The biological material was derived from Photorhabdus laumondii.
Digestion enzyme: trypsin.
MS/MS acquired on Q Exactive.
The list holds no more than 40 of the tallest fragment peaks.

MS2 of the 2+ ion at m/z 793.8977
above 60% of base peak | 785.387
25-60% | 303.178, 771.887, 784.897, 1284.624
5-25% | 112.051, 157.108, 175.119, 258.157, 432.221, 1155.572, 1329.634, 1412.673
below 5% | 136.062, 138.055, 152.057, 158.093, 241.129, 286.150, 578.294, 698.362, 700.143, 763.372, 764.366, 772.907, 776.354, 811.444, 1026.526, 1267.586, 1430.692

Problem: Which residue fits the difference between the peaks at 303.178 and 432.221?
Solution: Gap: 129.043 | Match: glutamate (E) | Residue mass: 129.043

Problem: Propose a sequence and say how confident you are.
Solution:
1. RTPQTNITNEEQR (confidence 0.99)

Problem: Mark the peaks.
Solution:
157.11 → y1-H2O
158.09 → y1-NH3
175.12 → y1
241.13 → b2-NH3
258.16 → b2
286.15 → y2-NH3
303.18 → y2
432.22 → y3
578.29 → b10²⁺
698.36 → b6
776.35 → y6
784.90 → p-H2O²⁺
785.39 → p-NH3²⁺
811.44 → b7
1026.53 → b9
1155.57 → b10
1267.59 → b11-NH3
1284.62 → b11
1329.63 → y11
1412.67 → b12
1430.69 → y12